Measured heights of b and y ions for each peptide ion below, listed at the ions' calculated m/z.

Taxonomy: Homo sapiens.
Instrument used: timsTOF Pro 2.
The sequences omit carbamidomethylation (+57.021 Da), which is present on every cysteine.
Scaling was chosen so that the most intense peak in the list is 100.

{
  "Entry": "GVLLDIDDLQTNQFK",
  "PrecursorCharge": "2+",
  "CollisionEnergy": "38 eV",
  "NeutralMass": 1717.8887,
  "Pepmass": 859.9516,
  "masses": [270.1812, 294.1812, 383.2653, 422.2398, 498.2922, 536.2827, 611.3763, 637.3304, 726.4033, 765.3890, 841.4302, 878.4730, 954.5142, 993.5000, 1082.5729, 1108.5270, 1183.6205, 1221.6110, 1297.6635, 1336.6379, 1425.7220, 1449.7220, 1562.8060, 1572.7904],
  "heights": [71, 19, 28, 40, 37, 52, 78, 84, 21, 51, 17, 19, 17, 34, 13, 100, 16, 18, 15, 57, 11, 12, 15, 7],
  "ion": ["b(3)", "y(2)", "b(4)", "y(3)", "b(5)", "y(4)", "b(6)", "y(5)", "b(7)", "y(6)", "b(8)", "y(7)", "b(9)", "y(8)", "b(10)", "y(9)", "b(11)", "y(10)", "b(12)", "y(11)", "b(13)", "y(12)", "y(13)", "b(14)"]
}

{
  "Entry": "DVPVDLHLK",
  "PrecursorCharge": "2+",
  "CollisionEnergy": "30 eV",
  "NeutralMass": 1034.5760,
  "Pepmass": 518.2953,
  "masses": [260.1969, 312.1554, 397.2558, 510.3398, 526.2507, 625.3668, 639.3348, 724.4352, 776.3937, 821.4880, 889.4778, 920.5564],
  "heights": [25, 28, 54, 42, 24, 85, 4, 93, 14, 100, 8, 18],
  "ion": ["y(2)", "b(3)", "y(3)", "y(4)", "b(5)", "y(5)", "b(6)", "y(6)", "b(7)", "y(7)", "b(8)", "y(8)"]
}

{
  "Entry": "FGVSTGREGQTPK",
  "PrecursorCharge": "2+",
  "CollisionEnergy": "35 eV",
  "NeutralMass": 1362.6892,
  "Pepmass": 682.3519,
  "masses": [244.1656, 304.1656, 530.2933, 659.3359, 705.3679, 834.4105, 872.4584, 973.5062, 1019.4905, 1060.5382, 1120.5382, 1216.6281, 1217.5909],
  "heights": [78, 100, 17, 60, 26, 30, 13, 48, 86, 31, 71, 27, 49],
  "ion": ["y(2)", "b(3)", "y(5)", "y(6)", "b(7)", "b(8)", "y(8)", "y(9)", "b(10)", "y(10)", "b(11)", "y(12)", "b(12)"]
}

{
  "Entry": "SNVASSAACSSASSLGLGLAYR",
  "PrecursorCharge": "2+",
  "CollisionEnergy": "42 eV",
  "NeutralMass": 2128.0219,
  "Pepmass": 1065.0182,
  "masses": [301.1506, 338.1823, 372.1878, 409.2194, 459.2198, 522.3035, 546.2518, 579.3250, 617.2889, 688.3260, 692.4090, 749.4305, 848.3567, 862.5145, 935.3887, 949.5466, 1022.4208, 1036.5786, 1093.4579, 1107.6157, 1180.4899, 1194.6477, 1281.6797, 1380.6060, 1441.7104, 1512.7476, 1583.7847],
  "heights": [48, 23, 58, 45, 37, 35, 33, 100, 39, 40, 54, 54, 27, 39, 7, 27, 30, 35, 35, 37, 31, 58, 23, 33, 7, 16, 18],
  "ion": ["b(3)", "y(2)", "b(4)", "y(3)", "b(5)", "y(4)", "b(6)", "y(5)", "b(7)", "b(8)", "y(6)", "y(7)", "b(9)", "y(8)", "b(10)", "y(9)", "b(11)", "y(10)", "b(12)", "y(11)", "b(13)", "y(12)", "y(13)", "b(15)", "y(14)", "y(15)", "y(16)"]
}